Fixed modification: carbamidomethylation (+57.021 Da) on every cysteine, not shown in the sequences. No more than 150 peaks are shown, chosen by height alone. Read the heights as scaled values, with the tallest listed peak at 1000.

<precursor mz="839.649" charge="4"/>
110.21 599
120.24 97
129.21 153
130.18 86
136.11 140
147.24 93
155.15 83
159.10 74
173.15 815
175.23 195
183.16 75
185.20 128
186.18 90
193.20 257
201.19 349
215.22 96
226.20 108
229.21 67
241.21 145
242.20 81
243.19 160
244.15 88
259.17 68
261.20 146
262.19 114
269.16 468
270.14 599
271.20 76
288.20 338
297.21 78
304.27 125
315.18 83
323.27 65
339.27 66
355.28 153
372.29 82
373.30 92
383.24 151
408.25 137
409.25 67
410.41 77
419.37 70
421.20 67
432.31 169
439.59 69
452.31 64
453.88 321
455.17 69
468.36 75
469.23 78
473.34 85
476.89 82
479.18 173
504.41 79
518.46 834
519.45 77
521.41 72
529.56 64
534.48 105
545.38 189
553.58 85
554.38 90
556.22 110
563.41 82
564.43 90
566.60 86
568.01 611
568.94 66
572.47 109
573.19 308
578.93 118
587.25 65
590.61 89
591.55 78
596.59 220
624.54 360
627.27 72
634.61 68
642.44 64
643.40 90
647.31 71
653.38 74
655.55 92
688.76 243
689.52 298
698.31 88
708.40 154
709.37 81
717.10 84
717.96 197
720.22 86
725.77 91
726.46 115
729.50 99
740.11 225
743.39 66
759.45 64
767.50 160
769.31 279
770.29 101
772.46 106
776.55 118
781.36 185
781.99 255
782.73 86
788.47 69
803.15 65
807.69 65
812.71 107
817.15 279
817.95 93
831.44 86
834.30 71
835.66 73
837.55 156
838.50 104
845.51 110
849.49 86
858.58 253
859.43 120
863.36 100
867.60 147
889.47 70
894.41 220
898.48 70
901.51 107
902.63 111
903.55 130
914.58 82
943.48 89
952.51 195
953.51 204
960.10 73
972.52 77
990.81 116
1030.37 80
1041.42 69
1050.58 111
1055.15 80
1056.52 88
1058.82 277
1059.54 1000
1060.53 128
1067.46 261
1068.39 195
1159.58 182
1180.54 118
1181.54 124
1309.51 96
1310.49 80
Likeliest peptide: HMTADAAAHEVIEGQATALEELDDEYLKER
Conf.: 99%
Could also be: none close
PTMs: none | Explained intensity: 31% | Bonds covered: 22 of 29 | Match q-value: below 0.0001
Explained peaks:
- immonium H, 110.21
- immonium Y, 136.11
- y1, 175.23
- b2, 269.16
- y2, 304.27
- y6++, 419.37
- y3, 432.31
- b9++, 453.88
- b10++, 518.46
- y4, 545.38
- b5, 556.22
- b11++, 568.01
- b12++, 624.54
- b6, 627.27
- b7, 698.31
- y5, 708.40
- y5 iso1, 709.37
- b8, 769.31
- b8 iso1, 770.29
- b15++, 781.36
- b16++, 817.15
- y6, 837.55
- y6 iso1, 838.50
- b17++, 867.60
- y7, 952.51
- y18++, 1055.15
- y8, 1067.46
- y8 iso1, 1068.39
- y9, 1180.54
- y10, 1309.51
- y10 iso1, 1310.49

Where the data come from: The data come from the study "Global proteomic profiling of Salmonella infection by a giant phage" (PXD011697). The origin of the sample is Salmonella phage SPN3US. Experimental condition: material: cells; medium: M9CA medium with glucose. Proteins were digested with trypsin. What were the spectra measured on? Orbitrap Fusion Lumos. Expect fragment mass errors of up to 0.5 m/z.